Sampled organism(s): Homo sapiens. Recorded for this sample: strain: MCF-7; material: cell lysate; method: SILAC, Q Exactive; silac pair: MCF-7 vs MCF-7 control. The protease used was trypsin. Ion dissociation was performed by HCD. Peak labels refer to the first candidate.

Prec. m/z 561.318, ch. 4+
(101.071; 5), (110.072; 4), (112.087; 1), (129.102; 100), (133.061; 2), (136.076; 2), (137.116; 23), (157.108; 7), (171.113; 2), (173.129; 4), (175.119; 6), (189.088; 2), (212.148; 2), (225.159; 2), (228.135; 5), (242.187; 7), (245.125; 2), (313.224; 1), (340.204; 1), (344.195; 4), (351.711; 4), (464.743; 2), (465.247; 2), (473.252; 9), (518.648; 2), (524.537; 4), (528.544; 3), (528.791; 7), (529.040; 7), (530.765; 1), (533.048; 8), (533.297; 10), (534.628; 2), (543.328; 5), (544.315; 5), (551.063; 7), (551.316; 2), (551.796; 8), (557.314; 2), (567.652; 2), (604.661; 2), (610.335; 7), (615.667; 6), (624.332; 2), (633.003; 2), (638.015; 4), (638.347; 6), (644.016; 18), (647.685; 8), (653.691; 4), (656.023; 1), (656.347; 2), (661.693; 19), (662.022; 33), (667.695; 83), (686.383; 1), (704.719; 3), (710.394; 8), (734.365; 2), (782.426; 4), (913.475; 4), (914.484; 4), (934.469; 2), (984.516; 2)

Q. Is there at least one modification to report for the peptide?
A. None.

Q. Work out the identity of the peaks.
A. 175.119 -> y1 +R, 351.711 -> y6²⁺, 473.252 -> y8²⁺ +NE, 530.765 -> y9²⁺ +D, 534.628 -> y14³⁺, 567.652 -> y15³⁺ +V, 610.335 -> y16³⁺ +Q, 644.016 -> y17³⁺ +T, 667.695 -> y18³⁺ +A, 710.394 -> y19³⁺ +K, 533.048 -> y19⁴⁺, 242.187 -> b2 +LK, 313.224 -> b3 +A, 157.108 -> y1-H2O, 464.743 -> y8-NH3²⁺, 656.347 -> y11-H2O²⁺, 225.159 -> b2-NH3, 101.071 -> Imm-Q, 112.087 -> Imm-R-NH3, 465.247 -> y8-NH3²⁺ isotope, 533.297 -> y19⁴⁺ isotope

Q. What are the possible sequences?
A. LKATQVSKGIRDNERSGRAR [very strong]